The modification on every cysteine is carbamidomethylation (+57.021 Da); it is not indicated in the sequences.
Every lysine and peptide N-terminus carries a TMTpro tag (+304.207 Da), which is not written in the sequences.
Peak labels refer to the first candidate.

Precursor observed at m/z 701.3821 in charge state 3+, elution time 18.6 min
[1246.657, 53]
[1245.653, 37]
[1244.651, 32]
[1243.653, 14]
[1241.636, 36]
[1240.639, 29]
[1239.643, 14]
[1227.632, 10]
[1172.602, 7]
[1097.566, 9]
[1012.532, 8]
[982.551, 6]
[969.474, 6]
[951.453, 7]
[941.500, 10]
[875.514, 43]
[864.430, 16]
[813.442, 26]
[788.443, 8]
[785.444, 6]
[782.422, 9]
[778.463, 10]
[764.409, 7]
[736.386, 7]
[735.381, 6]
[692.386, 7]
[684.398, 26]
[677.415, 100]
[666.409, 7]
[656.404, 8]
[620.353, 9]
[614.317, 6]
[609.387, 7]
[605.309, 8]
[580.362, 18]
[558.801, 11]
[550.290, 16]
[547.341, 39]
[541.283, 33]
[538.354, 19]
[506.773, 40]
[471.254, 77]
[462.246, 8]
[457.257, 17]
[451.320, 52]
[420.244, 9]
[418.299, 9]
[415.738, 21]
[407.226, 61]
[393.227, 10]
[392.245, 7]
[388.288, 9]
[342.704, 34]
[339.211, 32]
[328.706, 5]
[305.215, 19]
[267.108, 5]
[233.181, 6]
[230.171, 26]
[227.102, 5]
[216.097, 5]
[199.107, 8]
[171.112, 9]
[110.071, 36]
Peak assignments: y1 at 451.32, y2 at 580.36, y3 at 677.42, y3²⁺ at 339.21, y4 at 778.46, y5 at 875.51, b1 at 418.30, b2 at 547.34, b3 at 684.40, b3²⁺ at 342.70, b4 at 813.44, b4²⁺ at 407.23, b5 at 941.50, b5²⁺ at 471.25, b6 at 1012.53, b6²⁺ at 506.77, b7²⁺ at 550.29, b8 at 1227.63, b8²⁺ at 614.32, b5-H2O²⁺ at 462.25, b7-H2O²⁺ at 541.28, b8-H2O²⁺ at 605.31, a3 at 656.40, a4 at 785.44, int(PT-CO) at 171.11, int(PT) at 199.11, int(SQ) at 216.10, int(PE) at 227.10, int(EH) at 267.11, H immonium at 110.07, whole tag at 305.22
Putative peptide: LEHEQASQPTPEK - secure, 99%
PTMs: only the fixed ones
Backbone bonds with an ion: 12 of 12
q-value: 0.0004
Neutral mass: 2101.124 Da
Order taken from the database: none

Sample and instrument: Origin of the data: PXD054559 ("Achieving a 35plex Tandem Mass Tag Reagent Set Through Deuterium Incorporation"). Sample origin: Homo sapiens. The sample: material: cells. Proteolysis: trypsin. Fragmentation by HCD.